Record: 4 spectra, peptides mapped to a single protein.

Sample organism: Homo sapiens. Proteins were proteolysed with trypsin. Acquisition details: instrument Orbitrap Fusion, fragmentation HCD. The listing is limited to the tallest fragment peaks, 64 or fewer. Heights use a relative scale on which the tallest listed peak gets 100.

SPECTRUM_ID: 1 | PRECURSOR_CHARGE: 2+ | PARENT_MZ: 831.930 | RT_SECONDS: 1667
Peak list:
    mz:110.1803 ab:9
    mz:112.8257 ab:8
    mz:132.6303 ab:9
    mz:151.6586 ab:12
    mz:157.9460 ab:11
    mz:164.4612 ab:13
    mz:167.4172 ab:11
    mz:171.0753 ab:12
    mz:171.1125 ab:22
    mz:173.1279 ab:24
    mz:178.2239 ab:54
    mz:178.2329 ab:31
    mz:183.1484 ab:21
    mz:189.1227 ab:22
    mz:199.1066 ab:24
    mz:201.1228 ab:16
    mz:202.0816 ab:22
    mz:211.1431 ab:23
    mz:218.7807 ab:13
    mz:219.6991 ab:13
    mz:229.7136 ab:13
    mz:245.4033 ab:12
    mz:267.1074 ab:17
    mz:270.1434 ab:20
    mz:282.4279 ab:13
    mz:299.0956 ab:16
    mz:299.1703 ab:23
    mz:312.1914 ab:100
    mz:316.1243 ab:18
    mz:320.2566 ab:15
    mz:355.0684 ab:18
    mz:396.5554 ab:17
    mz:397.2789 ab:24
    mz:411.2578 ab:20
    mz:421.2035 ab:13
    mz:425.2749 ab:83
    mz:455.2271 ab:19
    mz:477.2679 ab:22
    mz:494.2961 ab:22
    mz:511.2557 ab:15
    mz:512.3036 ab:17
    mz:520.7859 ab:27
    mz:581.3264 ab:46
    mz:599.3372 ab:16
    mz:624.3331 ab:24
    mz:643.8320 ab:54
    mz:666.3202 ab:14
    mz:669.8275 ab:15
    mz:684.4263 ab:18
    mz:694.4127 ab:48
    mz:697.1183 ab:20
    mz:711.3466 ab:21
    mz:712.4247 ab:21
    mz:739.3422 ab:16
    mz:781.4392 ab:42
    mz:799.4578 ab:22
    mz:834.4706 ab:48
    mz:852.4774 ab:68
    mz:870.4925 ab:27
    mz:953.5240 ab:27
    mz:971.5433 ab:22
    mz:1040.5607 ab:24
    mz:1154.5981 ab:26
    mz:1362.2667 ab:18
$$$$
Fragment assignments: b3 = 312.19, b4 = 425.27, b9-H2O = 852.48, b7-H2O = 694.41, b6-H2O = 581.33, b8-H2O = 781.44, b10-H2O = 953.52, b9 = 870.49, b12-H2O = 1154.60, int(LS-CO) = 173.13, b2 = 199.11, b11-H2O = 1040.56, a4 = 397.28, int(PL) = 211.14, b5-H2O = 494.30, a2 = 171.11, y2 = 189.12, int(SN) = 202.08, b8 = 799.46, b10 = 971.54, int(PL-CO) = 183.15, b7 = 712.42, int(PLLS) = 411.26, a7 = 684.43, int(SNN) = 316.12, b5 = 512.30, b6 = 599.34, int(LS) = 201.12
Best candidate: TPLLSSLSATSNNSTVA - firm

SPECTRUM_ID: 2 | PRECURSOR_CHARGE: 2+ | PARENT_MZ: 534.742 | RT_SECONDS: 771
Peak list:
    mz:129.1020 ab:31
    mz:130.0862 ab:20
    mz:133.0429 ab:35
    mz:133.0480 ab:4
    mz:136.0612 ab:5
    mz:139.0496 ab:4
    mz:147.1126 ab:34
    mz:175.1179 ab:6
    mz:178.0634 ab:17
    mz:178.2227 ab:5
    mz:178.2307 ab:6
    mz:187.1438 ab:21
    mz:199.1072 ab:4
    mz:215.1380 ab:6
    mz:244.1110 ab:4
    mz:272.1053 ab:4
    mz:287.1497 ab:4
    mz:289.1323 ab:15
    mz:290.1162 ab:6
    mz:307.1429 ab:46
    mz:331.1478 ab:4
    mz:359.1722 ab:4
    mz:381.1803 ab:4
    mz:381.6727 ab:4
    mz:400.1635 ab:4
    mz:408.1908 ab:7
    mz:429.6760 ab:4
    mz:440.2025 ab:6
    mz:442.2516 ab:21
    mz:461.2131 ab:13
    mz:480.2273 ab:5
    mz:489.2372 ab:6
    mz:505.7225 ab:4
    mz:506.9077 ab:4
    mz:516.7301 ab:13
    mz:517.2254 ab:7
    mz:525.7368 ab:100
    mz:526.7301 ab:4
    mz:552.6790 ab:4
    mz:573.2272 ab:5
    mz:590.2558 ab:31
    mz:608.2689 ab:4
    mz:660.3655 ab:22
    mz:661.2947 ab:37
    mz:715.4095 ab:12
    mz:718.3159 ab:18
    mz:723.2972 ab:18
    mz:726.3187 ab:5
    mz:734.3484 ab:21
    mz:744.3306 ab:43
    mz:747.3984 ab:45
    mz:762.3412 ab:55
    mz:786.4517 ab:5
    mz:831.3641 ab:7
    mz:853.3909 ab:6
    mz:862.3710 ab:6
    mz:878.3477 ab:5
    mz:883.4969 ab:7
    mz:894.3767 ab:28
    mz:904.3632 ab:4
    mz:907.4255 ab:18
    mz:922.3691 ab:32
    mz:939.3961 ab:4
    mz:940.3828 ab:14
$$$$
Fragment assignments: precursor-H2O++ = 525.74, b6 = 762.34, y2 = 307.14, b6-H2O = 744.33, b5 = 661.29, Imm-C(cam) = 133.04, y1 = 147.11, b7 = 922.37, b4 = 590.26, y1-H2O = 129.10, a7 = 894.38, a6 = 734.35, y1-NH3 = 130.09, y6 = 723.30, y2-H2O = 289.13, b3 = 461.21, y3 = 408.19, y2-NH3 = 290.12, y7-NH3 = 862.37, y7++ = 440.20, b4-NH3 = 573.23, b5++ = 331.15, b6++ = 381.67, y5 = 608.27, b7-H2O = 904.36
Best candidate: [Acetyl]-FRDEATC[Carbamidomethyl]K - good

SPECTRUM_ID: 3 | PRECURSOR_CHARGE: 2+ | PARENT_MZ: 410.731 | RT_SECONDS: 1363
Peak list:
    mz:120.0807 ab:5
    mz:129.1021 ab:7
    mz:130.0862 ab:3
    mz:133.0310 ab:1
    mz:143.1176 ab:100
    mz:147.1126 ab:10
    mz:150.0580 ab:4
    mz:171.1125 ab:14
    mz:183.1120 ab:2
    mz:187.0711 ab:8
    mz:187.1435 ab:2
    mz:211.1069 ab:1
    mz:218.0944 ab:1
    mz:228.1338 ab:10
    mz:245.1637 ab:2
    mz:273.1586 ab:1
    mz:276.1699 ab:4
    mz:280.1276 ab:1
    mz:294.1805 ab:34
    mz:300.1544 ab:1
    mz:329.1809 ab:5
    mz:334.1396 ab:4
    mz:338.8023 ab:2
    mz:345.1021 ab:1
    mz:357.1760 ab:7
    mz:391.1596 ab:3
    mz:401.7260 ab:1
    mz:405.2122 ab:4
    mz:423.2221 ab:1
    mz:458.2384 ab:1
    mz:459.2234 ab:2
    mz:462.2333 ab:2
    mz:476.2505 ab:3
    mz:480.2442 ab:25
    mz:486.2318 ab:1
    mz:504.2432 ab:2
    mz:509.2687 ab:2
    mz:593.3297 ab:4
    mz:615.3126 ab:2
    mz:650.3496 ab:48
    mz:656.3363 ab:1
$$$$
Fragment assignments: a2 = 143.12, y6 = 650.35, y2 = 294.18, y4 = 480.24, b2 = 171.11, y1 = 147.11, b3 = 228.13, int(GE) = 187.07, y1-H2O = 129.10, int(GIGE) = 357.18, Imm-F = 120.08, y2-H2O = 276.17, y5 = 593.33, int(GEF) = 334.14, y3-H2O = 405.21, y1-NH3 = 130.09, b6-H2O = 509.27, y4-H2O = 462.23, y3 = 423.22, int(IGE) = 300.15, b7-H2O = 656.34, precursor-H2O++ = 401.73
Best candidate: GIGIGEFK - firm

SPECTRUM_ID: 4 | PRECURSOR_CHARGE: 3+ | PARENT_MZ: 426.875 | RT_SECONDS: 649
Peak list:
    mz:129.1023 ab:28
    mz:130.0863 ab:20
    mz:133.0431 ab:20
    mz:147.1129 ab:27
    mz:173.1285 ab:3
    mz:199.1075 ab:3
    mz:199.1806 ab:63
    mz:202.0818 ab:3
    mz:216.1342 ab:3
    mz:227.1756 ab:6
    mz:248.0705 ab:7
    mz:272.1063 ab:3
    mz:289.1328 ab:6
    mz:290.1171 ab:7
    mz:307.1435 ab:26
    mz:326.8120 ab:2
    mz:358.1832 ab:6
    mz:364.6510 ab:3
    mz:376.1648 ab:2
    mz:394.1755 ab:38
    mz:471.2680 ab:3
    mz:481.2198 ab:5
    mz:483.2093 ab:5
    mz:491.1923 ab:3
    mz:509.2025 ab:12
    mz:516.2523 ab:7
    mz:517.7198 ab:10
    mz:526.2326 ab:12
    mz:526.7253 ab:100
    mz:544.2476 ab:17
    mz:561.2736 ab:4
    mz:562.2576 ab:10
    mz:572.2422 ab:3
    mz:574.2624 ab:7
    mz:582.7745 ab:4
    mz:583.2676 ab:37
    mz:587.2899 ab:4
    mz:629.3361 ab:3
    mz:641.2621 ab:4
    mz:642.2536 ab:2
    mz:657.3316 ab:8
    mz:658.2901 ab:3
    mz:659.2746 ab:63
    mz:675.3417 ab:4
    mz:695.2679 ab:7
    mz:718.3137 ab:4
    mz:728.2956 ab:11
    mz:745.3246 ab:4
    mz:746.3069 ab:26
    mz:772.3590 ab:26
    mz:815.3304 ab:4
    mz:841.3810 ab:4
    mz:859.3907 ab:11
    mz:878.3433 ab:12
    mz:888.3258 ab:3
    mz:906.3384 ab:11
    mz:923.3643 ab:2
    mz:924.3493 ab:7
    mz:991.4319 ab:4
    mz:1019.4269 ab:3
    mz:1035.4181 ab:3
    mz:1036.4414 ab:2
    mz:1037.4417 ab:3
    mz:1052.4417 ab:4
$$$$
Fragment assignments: y9++ = 526.73, a2 = 199.18, y3 = 394.18, y10++ = 583.27, y1-H2O = 129.10, y1 = 147.11, y2 = 307.14, y1-NH3 = 130.09, Imm-C(cam) = 133.04, y4 = 509.20, y9-H2O++ = 517.72, int(SC[Carbamidomethyl]) = 248.07, y10-H2O++ = 574.26, y2-NH3 = 290.12, y6 = 695.27, b2 = 227.18, int(SNR) = 358.18, y2-H2O = 289.13, y8++ = 483.21, y9 = 1052.44, int(ISNR) = 471.27, int(SN) = 202.08, y9-NH3 = 1035.42, y4-H2O = 491.19, y3-H2O = 376.16
Best candidate: IISNRGEN[Deamidated]SC[Carbamidomethyl]K - firm

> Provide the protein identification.
Epidermal growth factor receptor (EGFR, P00533).

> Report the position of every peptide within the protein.
FRDEATCK (254-261), GIGIGEFK (339-346), IISNRGENSCK (490-500), TPLLSSLSATSNNSTVA (1032-1048).

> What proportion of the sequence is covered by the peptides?
44 of 1210 residues (4%).